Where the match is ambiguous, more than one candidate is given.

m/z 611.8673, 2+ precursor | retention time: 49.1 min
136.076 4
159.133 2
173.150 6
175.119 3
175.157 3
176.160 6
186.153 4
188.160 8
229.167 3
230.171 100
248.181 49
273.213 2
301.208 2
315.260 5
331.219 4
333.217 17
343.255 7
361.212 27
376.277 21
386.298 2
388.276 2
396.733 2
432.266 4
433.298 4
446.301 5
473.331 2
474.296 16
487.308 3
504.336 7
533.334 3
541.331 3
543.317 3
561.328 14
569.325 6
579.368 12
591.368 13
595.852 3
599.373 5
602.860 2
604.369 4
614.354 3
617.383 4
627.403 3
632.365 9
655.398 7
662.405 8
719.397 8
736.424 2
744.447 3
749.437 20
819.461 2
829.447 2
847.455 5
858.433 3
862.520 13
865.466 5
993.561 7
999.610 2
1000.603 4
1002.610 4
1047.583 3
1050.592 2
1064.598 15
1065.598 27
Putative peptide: (+229.16)-MLSASQK(+229.16)
Assignment confidence: confident
Next best: none
PTMs: a TMT 6/10/11-plex tag on the N-terminus and a TMT 6/10/11-plex tag on K7
Chemical formula: C47[13C]8H97N11[15N]2O15S
Theoretical neutral mass: 1221.7157 Da
Mass error: +3.6 ppm
Peptide ends: one end was not made by the enzyme
Order not fixed by the main ion series: none
Peak assignments: intact tag at 230.171; a(1)+ at 333.217; b(1)+ at 361.212; y(1)+ at 376.277; a(2)+ at 446.301; b(2)+ at 474.296; y(2)-NH3+ at 487.308; y(2)+ at 504.336; a(3)+ at 533.334; b(3)-H2O+ at 543.317; b(3)+ at 561.328; y(3)+ at 591.368; precursor-H2O++ at 602.860; a(4)+ at 604.369; b(4)-H2O+ at 614.354; b(4)+ at 632.365; y(4)+ at 662.405; b(5)+ at 719.397; y(5)+ at 749.437; a(6)+ at 819.461; b(6)-H2O+ at 829.447; b(6)+ at 847.455; y(6)+ at 862.520

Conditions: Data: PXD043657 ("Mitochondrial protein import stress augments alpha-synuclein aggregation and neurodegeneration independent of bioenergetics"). Sample origin: Mus musculus. Recorded for this sample: material: spinal cord, Triton X-100 insoluble fraction; extract: 0.5% Triton X-100 insoluble fraction. Digested with trypsin. Instrument = Orbitrap Fusion Lumos.